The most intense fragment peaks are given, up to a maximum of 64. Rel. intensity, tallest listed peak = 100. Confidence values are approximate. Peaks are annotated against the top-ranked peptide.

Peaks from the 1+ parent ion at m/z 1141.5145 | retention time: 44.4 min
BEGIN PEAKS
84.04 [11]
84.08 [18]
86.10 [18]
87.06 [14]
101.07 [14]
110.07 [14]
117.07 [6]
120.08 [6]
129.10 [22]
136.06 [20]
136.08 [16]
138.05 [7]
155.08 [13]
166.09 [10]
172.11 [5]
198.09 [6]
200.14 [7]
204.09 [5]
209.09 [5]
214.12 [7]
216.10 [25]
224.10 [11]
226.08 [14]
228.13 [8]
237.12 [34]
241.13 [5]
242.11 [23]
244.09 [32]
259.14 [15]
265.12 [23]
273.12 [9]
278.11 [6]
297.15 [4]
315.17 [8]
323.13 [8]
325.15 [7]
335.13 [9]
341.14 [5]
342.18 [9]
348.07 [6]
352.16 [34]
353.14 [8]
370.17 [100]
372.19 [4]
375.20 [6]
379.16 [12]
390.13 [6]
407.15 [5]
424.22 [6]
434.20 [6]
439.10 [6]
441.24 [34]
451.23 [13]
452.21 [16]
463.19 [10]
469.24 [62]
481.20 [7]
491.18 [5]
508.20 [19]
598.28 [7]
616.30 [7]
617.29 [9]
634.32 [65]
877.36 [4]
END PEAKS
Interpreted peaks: 166.09 = y1, 634.32 = y6, 265.12 = b2, 379.16 = b3, 508.20 = b4, 877.36 = b8, 375.20 = y3-H2O, 616.30 = y6-H2O, 617.29 = y6-NH3, 237.12 = a2, 224.10 = internal PGS-H2O, 242.11 = internal PGS, 273.12 = internal GSQ, 297.15 = internal SQV-H2O, 315.17 = internal SQV, 323.13 = internal NEP-H2O, 341.14 = internal NEP, 370.17 = internal PGSQ, 372.19 = internal GSQV, 407.15 = internal YNE, 469.24 = internal PGSQV, 84.04 = Imm-E-H2O, 87.06 = Imm-N, 101.07 = Imm-Q, 120.08 = Imm-F, 136.08 = Imm-Y
ID: TYNEPGSQVF [near certain, 99%]
Calculated monoisotopic mass: 1140.5088 Da
Explained intensity: 52%
Taxon: Homo sapiens

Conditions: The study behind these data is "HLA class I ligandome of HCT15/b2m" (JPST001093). Derived from Homo sapiens. Protease: none. Note that the instrument was Q Exactive.